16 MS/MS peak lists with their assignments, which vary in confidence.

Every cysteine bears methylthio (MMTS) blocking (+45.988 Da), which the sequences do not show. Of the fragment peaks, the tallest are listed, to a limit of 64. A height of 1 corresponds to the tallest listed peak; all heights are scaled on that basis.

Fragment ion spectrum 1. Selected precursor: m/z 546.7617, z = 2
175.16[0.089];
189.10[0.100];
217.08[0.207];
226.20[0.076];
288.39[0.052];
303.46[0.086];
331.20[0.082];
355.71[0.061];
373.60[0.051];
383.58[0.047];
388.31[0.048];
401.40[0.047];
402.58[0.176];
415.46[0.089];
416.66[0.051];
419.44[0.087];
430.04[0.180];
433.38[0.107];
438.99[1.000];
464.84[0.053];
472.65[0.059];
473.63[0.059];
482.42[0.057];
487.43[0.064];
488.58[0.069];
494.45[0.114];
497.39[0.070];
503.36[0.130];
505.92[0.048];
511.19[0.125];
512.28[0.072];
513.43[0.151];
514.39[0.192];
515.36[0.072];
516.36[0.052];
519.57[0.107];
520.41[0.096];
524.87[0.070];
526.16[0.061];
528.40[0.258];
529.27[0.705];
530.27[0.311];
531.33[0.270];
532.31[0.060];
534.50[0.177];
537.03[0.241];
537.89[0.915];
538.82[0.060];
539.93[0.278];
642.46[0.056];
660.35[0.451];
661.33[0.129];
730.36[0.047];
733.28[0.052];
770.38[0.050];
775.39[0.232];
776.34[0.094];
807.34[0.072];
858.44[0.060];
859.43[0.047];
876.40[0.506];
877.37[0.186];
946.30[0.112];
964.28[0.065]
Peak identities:
y7++	438.99
precursor-H2O++	537.89
y7+	876.40
y5+	660.35
y4+	531.33
y6+	775.39
b2+	217.08
y4-NH3+	514.39
y7+ isotope	877.37
y8++	503.36
y5+ isotope	661.33
b8+	946.30
a2+	189.10
y6+ isotope	776.34
y4-NH3+ isotope	515.36
y7-H2O+	858.44
y4+ isotope	532.31
y6++	388.31
Ranked matches:
1. SETDEEVRK: 99%
Elemental formula: C43H73N13O20 | Error: -0.6 ppm | Matched intensity: 49% | Species: Bemisia tabaci

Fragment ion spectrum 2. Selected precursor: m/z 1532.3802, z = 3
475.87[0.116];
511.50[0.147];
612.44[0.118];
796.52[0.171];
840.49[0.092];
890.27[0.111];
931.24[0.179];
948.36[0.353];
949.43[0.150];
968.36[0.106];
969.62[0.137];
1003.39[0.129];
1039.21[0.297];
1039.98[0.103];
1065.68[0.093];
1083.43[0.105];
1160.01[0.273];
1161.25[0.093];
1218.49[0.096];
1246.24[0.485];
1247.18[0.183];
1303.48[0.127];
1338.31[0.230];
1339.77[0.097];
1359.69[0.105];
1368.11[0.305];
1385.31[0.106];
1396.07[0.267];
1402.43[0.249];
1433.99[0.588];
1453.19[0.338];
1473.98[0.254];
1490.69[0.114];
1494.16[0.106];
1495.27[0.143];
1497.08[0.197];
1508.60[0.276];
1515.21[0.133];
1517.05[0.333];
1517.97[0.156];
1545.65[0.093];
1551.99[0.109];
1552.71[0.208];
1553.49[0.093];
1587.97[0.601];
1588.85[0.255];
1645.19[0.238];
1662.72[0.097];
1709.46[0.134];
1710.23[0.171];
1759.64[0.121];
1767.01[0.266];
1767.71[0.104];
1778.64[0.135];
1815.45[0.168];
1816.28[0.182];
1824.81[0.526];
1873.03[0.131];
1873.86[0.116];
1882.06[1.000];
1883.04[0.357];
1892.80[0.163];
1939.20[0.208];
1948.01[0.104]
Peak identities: none made
Ranked matches: no reliable match

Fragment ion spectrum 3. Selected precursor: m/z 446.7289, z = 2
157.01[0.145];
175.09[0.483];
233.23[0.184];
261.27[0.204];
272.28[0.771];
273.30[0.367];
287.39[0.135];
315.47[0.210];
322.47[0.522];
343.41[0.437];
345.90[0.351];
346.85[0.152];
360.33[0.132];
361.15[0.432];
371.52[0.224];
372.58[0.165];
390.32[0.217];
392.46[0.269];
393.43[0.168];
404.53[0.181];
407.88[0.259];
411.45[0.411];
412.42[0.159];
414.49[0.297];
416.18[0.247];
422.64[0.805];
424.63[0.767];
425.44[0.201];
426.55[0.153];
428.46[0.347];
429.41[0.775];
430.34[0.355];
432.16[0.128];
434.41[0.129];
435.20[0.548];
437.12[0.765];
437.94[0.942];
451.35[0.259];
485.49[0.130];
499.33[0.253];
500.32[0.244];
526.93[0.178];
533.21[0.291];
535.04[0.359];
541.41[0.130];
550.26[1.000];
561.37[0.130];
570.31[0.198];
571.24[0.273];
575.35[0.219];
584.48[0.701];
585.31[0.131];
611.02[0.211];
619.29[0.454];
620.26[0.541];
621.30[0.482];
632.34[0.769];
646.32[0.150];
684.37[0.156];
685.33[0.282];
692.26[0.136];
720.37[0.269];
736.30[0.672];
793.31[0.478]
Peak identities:
y4+	550.26
precursor-H2O++	437.94
y6+	736.30
y1+	175.09
y5+	621.30
y7+	793.31
y4-NH3+	533.21
b6+	571.24
y3+	451.35
b2+	157.01
Ranked matches:
1. VGDAVEFR: 98%
Elemental formula: C39H61N11O13 | Error: -2.0 ppm | Matched intensity: 23% | Species: Bemisia tabaci

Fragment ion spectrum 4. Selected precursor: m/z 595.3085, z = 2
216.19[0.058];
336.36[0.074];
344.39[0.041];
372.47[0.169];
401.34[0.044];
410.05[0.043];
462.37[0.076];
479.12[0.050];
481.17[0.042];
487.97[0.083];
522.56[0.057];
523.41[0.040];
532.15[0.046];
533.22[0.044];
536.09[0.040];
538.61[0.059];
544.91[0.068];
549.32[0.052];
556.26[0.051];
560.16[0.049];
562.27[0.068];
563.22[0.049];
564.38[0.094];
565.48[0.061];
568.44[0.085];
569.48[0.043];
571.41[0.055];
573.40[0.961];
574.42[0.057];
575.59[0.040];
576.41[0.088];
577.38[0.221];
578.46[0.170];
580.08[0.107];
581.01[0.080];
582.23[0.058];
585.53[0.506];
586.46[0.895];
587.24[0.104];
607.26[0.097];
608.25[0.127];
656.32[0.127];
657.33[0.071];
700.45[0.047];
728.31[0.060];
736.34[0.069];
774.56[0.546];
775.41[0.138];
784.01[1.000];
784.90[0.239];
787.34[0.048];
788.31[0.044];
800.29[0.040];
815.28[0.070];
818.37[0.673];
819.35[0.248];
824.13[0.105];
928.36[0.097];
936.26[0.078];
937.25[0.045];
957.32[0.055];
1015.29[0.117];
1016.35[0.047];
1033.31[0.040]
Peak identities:
precursor-H2O++	586.46
y7+	818.37
y7+ isotope	819.35
b9+	1015.29
b5-NH3+	580.08
b8+	928.36
y8++	487.97
y4+	462.37
b7+	815.28
b6+	728.31
b2+	216.19
a7+	787.34
b9+ isotope	1016.35
y7-H2O+	800.29
Ranked matches:
1. TNRPQMSLSR: 90%
Elemental formula: C47H84N18O16S | Error: -0.7 ppm | Matched intensity: 29% | Species: Bemisia tabaci

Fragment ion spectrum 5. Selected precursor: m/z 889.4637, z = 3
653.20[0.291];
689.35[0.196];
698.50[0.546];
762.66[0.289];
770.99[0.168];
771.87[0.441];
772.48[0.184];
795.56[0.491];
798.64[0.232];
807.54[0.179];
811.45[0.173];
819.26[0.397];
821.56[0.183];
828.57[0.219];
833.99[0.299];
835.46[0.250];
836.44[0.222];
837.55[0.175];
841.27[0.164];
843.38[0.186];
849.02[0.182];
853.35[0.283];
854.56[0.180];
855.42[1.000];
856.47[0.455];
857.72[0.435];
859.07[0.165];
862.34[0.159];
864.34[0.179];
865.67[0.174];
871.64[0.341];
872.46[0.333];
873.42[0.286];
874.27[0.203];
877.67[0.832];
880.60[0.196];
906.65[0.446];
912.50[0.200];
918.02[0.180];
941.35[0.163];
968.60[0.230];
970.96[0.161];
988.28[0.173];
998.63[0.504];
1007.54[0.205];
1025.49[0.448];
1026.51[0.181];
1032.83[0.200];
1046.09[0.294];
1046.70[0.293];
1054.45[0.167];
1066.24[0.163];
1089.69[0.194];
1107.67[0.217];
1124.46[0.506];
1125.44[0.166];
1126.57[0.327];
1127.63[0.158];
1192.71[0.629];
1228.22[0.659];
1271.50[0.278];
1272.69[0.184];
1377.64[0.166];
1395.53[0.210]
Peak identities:
y7+	855.42
y13++	698.50
b10+	1124.46
y7+ isotope	856.47
y9+	1025.49
b17++	906.65
y14++	771.87
y10+	1126.57
b5+	653.20
b7+	853.35
b11+	1271.50
y8+	968.60
y19++ or y9-H2O+	1007.54
b11+ isotope	1272.69
b15++	821.56
y9+ isotope	1026.51
y15++	807.54
b14++	770.99
b10+ isotope	1125.44
y10+ isotope	1127.63
Ranked matches:
1. FYNDISLSLAFPTATGLPFSYTLK: 45%
2. FYNDISLSIAFPTATGLPFSYTLK: 45%
Mass alone cannot separate the I and L versions.

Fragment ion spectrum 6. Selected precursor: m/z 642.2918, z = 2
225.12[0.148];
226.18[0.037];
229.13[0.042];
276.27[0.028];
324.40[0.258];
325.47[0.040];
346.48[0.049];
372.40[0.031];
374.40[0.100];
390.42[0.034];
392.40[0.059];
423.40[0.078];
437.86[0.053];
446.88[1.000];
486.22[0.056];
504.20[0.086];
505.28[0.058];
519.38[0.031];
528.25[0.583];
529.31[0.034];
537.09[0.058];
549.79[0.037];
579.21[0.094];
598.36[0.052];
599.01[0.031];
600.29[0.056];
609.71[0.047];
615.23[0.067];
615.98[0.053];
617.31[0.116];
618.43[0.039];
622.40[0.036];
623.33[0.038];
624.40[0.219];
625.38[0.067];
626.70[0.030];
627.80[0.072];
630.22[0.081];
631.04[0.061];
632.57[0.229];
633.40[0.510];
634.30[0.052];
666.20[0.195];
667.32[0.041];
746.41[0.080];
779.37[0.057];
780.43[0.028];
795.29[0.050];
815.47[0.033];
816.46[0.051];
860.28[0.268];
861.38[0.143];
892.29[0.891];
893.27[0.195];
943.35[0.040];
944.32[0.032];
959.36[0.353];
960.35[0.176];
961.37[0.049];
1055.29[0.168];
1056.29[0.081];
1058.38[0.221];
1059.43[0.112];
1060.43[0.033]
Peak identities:
y8++	446.88
y8+	892.29
y9++	528.25
precursor-H2O++	633.40
y8+ isotope	893.27
y6+	666.20
y9+	1055.29
y5+	579.21
y9+ isotope	1056.29
b5-H2O+	600.29
y7+	795.29
b2+	229.13
y6+ isotope	667.32
y2+	276.27
Ranked matches:
1. EVYPESSESEK: 65%
2. none of these: 35%

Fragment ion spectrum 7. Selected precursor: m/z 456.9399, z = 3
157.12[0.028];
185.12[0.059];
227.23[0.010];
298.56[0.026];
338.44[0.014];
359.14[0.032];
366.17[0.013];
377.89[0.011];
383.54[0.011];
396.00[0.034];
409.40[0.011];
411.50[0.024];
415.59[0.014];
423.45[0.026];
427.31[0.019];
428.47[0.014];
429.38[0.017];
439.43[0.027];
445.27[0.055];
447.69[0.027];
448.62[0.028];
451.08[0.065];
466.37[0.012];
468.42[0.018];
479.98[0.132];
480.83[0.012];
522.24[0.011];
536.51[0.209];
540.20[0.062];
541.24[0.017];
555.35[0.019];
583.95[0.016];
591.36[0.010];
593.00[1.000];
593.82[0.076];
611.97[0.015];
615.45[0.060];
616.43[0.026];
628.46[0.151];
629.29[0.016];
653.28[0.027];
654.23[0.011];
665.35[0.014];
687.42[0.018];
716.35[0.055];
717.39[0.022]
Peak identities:
y11++	593.00
y10++	536.51
y12++	628.46
y9++	479.98
b2+	185.12
y8++	423.45
b3+	298.56
b4+	411.50
Ranked matches:
1. LALLIDGATEPKK: 90%
Elemental formula: C62H109N15O19 | Error: -3.3 ppm | Matched intensity: 63%

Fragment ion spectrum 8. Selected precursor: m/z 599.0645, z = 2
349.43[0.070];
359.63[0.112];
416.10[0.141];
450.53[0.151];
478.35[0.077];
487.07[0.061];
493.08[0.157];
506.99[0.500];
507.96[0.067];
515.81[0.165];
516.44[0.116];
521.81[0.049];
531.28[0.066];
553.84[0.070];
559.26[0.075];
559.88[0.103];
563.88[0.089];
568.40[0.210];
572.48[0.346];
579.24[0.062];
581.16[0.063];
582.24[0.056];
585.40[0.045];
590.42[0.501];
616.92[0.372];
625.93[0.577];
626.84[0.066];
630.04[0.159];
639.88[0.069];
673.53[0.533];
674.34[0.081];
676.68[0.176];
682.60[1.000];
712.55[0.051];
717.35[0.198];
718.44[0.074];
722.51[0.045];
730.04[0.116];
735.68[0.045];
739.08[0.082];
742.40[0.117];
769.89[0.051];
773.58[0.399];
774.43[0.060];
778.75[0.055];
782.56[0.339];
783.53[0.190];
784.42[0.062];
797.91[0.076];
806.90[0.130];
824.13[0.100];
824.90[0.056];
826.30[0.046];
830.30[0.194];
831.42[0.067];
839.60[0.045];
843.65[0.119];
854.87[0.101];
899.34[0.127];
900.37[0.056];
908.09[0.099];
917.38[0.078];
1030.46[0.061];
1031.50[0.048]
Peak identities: none made
Ranked matches: no peptide assigned

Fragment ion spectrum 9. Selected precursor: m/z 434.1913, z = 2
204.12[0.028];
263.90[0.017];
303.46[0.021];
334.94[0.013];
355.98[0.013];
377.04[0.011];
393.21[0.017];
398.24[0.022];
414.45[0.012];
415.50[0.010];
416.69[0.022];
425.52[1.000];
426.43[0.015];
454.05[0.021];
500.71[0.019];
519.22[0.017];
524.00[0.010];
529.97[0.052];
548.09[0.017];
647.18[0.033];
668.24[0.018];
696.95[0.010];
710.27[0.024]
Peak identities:
precursor-H2O++	425.52
b6-NH3+	647.18
y2+	204.12
Ranked matches:
1. QACSEVGK: 45%
2. none of these: 55%

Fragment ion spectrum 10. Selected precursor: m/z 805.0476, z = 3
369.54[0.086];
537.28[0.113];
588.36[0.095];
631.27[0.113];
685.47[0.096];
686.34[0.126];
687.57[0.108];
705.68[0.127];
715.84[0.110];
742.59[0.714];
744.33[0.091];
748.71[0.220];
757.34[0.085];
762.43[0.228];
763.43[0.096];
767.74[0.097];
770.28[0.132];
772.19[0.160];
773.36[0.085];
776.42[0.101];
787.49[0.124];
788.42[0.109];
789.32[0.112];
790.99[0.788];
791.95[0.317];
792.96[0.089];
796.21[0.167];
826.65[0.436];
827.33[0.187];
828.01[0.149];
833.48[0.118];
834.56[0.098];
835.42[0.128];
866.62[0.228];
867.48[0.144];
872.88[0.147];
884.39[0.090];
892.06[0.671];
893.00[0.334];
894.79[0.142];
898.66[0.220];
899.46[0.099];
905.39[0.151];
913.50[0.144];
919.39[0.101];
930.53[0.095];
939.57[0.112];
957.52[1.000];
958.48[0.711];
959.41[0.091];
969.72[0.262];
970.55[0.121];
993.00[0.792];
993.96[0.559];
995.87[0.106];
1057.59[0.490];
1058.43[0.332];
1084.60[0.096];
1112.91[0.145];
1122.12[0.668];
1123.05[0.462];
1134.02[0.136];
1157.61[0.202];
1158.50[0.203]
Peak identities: none made
Ranked matches: no peptide assigned

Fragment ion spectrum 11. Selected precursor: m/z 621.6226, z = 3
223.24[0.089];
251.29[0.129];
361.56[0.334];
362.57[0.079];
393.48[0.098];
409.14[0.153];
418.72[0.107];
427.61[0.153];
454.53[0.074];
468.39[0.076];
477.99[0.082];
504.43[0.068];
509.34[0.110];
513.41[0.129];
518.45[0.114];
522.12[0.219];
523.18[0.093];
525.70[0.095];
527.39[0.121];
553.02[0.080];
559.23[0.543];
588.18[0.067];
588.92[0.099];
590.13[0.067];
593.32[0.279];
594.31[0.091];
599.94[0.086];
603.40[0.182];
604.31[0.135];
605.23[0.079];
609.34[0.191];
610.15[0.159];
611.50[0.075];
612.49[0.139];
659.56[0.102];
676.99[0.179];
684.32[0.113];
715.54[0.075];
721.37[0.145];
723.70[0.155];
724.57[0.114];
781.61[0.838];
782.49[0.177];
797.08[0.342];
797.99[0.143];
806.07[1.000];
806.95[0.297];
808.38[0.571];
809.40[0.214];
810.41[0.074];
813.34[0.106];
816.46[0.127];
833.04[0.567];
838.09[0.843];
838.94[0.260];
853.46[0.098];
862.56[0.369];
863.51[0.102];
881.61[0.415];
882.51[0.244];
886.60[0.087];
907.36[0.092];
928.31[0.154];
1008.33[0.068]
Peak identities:
b14++	808.38
y14++	833.04
y8+	928.31
y6+	684.32
b7++	418.72
y7+	813.34
y15+++	588.92
b9++	525.70
b8++	468.39
Ranked matches:
1. VVNKHEEVDECVTSTK: 80%
2. none of these: 20%

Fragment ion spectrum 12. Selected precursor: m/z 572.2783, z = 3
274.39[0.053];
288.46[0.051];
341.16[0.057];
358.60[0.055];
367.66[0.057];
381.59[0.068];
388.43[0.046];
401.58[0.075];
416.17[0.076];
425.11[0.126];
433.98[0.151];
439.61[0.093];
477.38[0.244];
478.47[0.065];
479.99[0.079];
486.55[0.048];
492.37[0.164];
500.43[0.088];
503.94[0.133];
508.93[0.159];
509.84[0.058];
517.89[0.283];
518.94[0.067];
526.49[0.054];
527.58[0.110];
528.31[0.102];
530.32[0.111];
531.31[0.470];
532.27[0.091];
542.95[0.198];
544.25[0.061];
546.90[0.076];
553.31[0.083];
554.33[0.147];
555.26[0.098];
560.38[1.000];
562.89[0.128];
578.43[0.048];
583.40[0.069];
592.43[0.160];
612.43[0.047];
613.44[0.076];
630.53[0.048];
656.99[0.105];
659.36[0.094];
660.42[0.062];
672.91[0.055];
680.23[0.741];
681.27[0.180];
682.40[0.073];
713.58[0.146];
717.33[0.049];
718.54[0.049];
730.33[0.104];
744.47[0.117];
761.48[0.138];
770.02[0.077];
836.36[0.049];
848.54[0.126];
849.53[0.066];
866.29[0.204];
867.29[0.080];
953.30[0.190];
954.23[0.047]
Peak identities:
y6+	680.23
y5+	531.31
b8++	517.89
y8++	477.38
y7+	866.29
y9++	542.95
y8+	953.30
y6+ isotope	681.27
b9++	592.43
b8-H2O++	508.93
y7++ or y4+	433.98
b6+	761.48
b7+	848.54
b6-NH3+	744.47
y5+ isotope	532.27
y7+ isotope	867.29
b7+ isotope	849.53
y11++	672.91
b5+	630.53
y8+ isotope	954.23
b5-H2O+	612.43
Ranked matches:
1. QKLFLMSWCPDTAK isolated at M+1: 90%
Elemental formula: C77H120N18O20S3 | Matched intensity: 46%

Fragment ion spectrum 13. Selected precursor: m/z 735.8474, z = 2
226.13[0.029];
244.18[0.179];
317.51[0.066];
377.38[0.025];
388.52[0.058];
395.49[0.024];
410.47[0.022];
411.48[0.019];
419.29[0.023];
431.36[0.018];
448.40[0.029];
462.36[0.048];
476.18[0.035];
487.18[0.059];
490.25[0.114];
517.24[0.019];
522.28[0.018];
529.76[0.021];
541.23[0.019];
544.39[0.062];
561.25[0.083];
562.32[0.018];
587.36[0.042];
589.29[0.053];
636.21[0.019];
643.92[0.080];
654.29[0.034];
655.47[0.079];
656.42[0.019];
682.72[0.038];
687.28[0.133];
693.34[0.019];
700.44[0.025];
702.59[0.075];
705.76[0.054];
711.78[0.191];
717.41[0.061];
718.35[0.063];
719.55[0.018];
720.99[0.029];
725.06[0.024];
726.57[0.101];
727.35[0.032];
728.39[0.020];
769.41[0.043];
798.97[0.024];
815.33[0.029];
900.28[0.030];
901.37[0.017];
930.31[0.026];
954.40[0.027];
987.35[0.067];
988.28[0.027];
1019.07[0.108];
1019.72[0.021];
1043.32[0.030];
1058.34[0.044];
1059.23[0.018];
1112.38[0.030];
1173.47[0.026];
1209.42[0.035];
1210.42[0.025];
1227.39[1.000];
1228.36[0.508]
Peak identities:
b12+	1227.39
b12+ isotope	1228.36
y2+	244.18
precursor-H2O++	726.57
y12++	643.92
y9+	987.35
y10+	1058.34
y7+	769.41
y11++	587.36
b12-H2O+	1209.42
y6+	654.29
y8+	900.28
b11+	1112.38
y2-H2O+	226.13
y9+ isotope	988.28
b9+	954.40
y11+	1173.47
y13++	700.44
b12-H2O+ isotope	1210.42
y10++	529.76
y5+	517.24
y10+ isotope	1059.23
y8+ isotope	901.37
Ranked matches:
1. ALLDASMDHSADPK: 99%
Elemental formula: C61H99N17O23S | Error: -1.2 ppm | Matched intensity: 56% | Species: Bemisia tabaci

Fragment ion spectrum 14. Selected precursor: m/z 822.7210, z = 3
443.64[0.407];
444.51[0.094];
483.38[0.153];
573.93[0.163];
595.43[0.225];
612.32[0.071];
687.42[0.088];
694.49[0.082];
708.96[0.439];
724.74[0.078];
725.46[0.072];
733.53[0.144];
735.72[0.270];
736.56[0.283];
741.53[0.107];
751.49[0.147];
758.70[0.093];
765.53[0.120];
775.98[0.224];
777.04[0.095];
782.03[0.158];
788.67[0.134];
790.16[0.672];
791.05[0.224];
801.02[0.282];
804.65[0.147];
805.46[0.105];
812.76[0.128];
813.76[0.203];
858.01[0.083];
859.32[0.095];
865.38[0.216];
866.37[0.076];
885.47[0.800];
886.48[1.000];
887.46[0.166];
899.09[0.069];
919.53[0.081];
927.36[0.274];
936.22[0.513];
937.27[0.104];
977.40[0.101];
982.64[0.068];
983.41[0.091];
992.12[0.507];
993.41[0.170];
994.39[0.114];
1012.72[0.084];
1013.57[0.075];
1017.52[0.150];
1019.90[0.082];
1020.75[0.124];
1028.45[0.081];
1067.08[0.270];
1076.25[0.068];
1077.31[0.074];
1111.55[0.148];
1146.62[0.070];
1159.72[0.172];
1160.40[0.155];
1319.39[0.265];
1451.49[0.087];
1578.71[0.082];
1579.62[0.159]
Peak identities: none made
Ranked matches: not identified

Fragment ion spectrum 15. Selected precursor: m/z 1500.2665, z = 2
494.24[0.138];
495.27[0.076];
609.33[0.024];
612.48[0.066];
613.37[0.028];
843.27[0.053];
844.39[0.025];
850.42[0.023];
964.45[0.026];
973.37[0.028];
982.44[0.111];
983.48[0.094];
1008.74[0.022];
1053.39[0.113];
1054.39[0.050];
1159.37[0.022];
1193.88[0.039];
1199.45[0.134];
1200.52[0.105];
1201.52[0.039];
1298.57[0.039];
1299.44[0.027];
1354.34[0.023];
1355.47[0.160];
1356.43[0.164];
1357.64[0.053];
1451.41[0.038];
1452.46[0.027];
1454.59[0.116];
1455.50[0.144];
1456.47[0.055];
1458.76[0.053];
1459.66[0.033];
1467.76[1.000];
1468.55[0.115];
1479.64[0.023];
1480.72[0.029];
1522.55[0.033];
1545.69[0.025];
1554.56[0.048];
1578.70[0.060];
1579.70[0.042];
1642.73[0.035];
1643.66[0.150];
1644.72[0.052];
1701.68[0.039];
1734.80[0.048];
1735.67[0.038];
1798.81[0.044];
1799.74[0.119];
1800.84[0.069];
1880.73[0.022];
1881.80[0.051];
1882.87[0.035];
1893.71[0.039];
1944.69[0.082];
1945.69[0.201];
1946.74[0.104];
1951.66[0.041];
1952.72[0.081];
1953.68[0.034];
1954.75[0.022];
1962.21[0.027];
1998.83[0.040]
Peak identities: none made
Ranked matches: no confident match

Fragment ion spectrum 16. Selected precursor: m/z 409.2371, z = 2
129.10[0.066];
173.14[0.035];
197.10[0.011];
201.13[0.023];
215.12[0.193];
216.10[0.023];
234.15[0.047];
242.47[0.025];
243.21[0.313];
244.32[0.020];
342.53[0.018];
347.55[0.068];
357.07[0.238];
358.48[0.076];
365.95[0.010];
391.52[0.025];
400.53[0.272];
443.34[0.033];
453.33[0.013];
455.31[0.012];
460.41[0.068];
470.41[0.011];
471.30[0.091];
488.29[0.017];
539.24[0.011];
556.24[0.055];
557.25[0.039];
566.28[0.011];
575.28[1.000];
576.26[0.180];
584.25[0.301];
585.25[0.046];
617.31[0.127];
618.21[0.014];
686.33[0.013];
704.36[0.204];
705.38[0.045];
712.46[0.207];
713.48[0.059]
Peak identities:
y5+	575.28
b2+	243.21
b5+	584.25
precursor-H2O++	400.53
b6++	357.07
b6+	712.46
y6+	704.36
a2+	215.12
y5+ isotope	576.26
b4+	471.30
y4+	460.41
b6+ isotope	713.48
y2+	234.15
b5+ isotope	585.25
y6+ isotope	705.38
Ranked matches:
1. IEDILKS: 95%
Elemental formula: C36H64N8O13 | Error: +0.4 ppm | Matched intensity: 81% | Species: Bemisia tabaci

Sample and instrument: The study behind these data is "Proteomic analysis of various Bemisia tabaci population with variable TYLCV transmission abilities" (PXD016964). The sample comes from Bemisia tabaci. Sample conditions: material: whole adult insects; medium: cotton seedlings. Protein cleavage by trypsin. MS instrument: LTQ Orbitrap Velos. The fragment scans are low resolution (about ±0.5 m/z).